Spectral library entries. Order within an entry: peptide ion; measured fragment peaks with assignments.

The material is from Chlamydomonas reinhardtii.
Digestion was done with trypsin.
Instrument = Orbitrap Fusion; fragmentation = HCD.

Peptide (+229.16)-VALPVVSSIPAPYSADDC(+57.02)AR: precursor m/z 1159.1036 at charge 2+
169.134 1 PV-CO internal
175.119 4 y1
197.129 2 PV internal
230.171 16 cleaved tag
296.197 2 PVV internal
301.244 13 a1
329.239 27 b1
372.282 6 a2
399.275 4
400.276 77 b2
406.187 21 y3
452.251 2
485.366 16 a3
512.359 5
513.361 100 b3
521.215 20 y4
534.221 1 PYSAD internal
565.336 3
610.414 5 b4
636.243 2 y5
649.248 1 PYSADD internal
681.488 5 a5
707.281 2 y6
709.483 19 b5
780.559 3 a6
794.312 3 y7
808.552 15 b6
895.585 7 b7
964.607 9 b8-H2O
982.617 10 b8
1037.405 3 y9-NH3
1054.430 9 y9
1067.704 2 a9
1077.691 10 b9-H2O
1095.701 8 b9
1125.468 2 y10
1150.110 3 parent-H2O^2
1205.496 3 y11-NH3
1222.520 34 y11
1263.790 2 b11
Match probability: 99%

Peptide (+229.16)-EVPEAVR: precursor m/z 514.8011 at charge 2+
149.845 5
158.093 12 y1-NH3
175.119 67 y1
230.170 21 cleaved tag
257.161 11 y2-NH3
278.172 5
298.141 6 PEA internal
315.259 4
328.200 6 y3-NH3
331.219 8 a1
342.693 5
343.253 5
345.224 38 y3
359.213 34 b1
397.211 4 VPEA internal
414.292 4
430.289 10 a2
458.282 53 b2
493.307 13
493.790 4
505.796 9 parent-H2O^2
506.307 8
554.291 9 y5-NH3
571.321 30 y5
656.383 10 a4
670.390 37 y6
683.437 8
684.378 70 b4
687.379 14
727.421 12 a5
755.415 82 b5
784.476 7
799.432 14
800.449 11
826.493 7 a6
854.484 29 b6
856.456 8
871.467 70
872.489 69
873.480 100
Match probability: 95%